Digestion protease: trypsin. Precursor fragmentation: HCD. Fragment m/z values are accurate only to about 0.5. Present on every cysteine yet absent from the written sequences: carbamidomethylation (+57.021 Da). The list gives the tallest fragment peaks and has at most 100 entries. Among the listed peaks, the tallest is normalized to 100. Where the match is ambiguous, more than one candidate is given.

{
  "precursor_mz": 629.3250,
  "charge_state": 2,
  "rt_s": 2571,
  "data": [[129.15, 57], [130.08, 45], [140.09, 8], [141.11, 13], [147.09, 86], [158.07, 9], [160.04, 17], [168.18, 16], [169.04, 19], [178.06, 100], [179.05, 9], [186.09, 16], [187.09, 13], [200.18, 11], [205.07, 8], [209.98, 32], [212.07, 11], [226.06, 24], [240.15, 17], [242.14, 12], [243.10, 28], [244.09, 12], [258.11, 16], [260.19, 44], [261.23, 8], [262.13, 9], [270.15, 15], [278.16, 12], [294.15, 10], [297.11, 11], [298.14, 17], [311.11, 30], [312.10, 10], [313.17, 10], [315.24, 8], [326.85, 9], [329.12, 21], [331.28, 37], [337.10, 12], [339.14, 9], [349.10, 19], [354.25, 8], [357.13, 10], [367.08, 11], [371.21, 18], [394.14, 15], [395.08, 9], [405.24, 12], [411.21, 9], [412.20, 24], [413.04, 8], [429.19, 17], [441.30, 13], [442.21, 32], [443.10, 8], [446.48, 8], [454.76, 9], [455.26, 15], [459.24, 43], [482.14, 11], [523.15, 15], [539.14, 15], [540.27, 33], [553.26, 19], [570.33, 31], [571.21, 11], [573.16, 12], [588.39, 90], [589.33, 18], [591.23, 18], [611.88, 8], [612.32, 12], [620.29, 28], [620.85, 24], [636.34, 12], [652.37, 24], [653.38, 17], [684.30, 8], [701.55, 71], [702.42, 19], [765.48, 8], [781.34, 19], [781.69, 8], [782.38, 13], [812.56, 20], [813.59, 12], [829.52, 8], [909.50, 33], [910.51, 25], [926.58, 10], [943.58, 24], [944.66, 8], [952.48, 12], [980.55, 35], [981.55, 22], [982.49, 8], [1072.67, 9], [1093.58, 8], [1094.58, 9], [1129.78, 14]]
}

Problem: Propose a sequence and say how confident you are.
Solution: QGENQIEQALK (0.99)

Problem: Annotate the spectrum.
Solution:
- y1+, 147.09
- y2+, 260.19
- y3+, 331.28
- y4+, 459.24
- y5+, 588.39
- y6+, 701.55
- y7+, 829.52
- y8+, 943.58
- y9+, 1072.67
- b2+, 186.09
- b3+, 315.24
- b4+, 429.19
- y1-H2O+, 129.15
- y4-H2O+, 441.30
- y6-NH3+, 684.30
- y8-NH3+, 926.58
- b2-H2O+, 168.18
- b2-NH3+, 169.04
- b3-H2O+, 297.11
- b3-NH3+, 298.14
- b4-H2O+, 411.21
- b4-NH3+, 412.20
- b5-NH3+, 540.27
- b6-H2O+, 652.37
- b7-H2O+, 781.34
- b8-H2O+, 909.50
- b9-H2O+, 980.55
- b10-H2O+, 1093.58
- b10-NH3+, 1094.58
- a2+, 158.07
- precursor-H2O++, 620.29
- b4-NH3+ 13C, 413.04
- y5+ 13C, 589.33
- y6+ 13C, 702.42
- y8+ 13C, 944.66
- b9-H2O+ 13C, 981.55

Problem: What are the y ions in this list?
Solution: y1, y2, y3, y4, y5, y6, y7, y8 and y9.

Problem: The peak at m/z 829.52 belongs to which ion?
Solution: You are looking at y7+ at m/z 829.52, which corresponds to the last 7 residues (QIEQALK), charge 1+.

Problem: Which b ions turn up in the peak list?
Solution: b2, b3 and b4.

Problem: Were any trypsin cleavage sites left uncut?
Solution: It has none.